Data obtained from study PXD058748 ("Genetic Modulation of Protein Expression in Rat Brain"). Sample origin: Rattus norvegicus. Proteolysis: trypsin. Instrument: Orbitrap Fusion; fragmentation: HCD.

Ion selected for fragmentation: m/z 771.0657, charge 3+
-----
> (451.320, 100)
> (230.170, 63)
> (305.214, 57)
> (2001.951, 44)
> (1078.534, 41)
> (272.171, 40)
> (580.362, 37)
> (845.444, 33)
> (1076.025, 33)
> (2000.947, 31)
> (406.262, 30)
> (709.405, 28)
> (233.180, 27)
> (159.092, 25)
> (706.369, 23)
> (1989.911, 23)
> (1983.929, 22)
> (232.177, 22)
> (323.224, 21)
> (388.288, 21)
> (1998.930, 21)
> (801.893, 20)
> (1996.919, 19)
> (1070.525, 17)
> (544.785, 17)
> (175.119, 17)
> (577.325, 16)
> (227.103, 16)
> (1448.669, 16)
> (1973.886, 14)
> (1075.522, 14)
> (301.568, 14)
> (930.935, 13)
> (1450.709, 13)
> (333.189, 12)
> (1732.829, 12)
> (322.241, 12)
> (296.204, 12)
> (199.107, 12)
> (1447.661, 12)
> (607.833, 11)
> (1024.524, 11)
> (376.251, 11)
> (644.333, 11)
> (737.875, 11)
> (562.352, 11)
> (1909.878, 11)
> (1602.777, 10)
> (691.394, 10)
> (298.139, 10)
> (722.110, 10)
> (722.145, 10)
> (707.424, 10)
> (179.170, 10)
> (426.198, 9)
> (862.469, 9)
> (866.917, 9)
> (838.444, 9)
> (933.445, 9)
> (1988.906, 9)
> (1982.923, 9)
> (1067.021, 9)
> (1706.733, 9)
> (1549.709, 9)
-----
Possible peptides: {"[+304.2071]-TGNERPEAGAWEEEK[+304.2071]": 0.99}
Modifications: a TMTpro tag on the N-terminus and a TMTpro tag on K15 | Chemical formula: C87[13C]14H157N23[15N]4O34 | Precursor mass error: +0.7 ppm | Intensity explained: 42% | Backbone bonds with an ion: 10 of 14 | Taxon: Rattus norvegicus | Residues the ladder does not order: G2-N3, P6-E7, A8-A10
Assignments:
-----
> (451.320, 100) (y1)
> (230.170, 63) (?)
> (305.214, 57) (tag ion)
> (2001.951, 44) (?)
> (1078.534, 41) (y6-17)
> (272.171, 40) (?)
> (580.362, 37) (y2)
> (845.444, 33) (b5-17)
> (1076.025, 33) (?)
> (2000.947, 31) (?)
> (406.262, 30) (b1)
> (709.405, 28) (y3)
> (233.180, 27) (?)
> (159.092, 25) (imm W)
> (706.369, 23) (b4)
> (1989.911, 23) (?)
> (1983.929, 22) (?)
> (232.177, 22) (?)
> (323.224, 21) (?)
> (388.288, 21) (?)
> (1998.930, 21) (?)
> (801.893, 20) (b12^2)
> (1996.919, 19) (?)
> (1070.525, 17) (?)
> (544.785, 17) (b7^2)
> (175.119, 17) (?)
> (577.325, 16) (b3)
> (227.103, 16) (?)
> (1448.669, 16) (?)
> (1973.886, 14) (?)
> (1075.522, 14) (?)
> (301.568, 14) (?)
> (930.935, 13) (b14^2)
> (1450.709, 13) (?)
> (333.189, 12) (?)
> (1732.829, 12) (?)
> (322.241, 12) (?)
> (296.204, 12) (?)
> (199.107, 12) (?)
> (1447.661, 12) (?)
> (607.833, 11) (?)
> (1024.524, 11) (y5)
> (376.251, 11) (?)
> (644.333, 11) (b10^2)
> (737.875, 11) (?)
> (562.352, 11) (y2-18)
> (1909.878, 11) (?)
> (1602.777, 10) (b12)
> (691.394, 10) (y3-18)
> (298.139, 10) (int. PEA)
> (722.110, 10) (?)
> (722.145, 10) (?)
> (707.424, 10) (?)
> (179.170, 10) (?)
> (426.198, 9) (int. PEAGA)
> (862.469, 9) (b5)
> (866.917, 9) (?)
> (838.444, 9) (y4)
> (933.445, 9) (?)
> (1988.906, 9) (?)
> (1982.923, 9) (?)
> (1067.021, 9) (?)
> (1706.733, 9) (?)
> (1549.709, 9) (?)
-----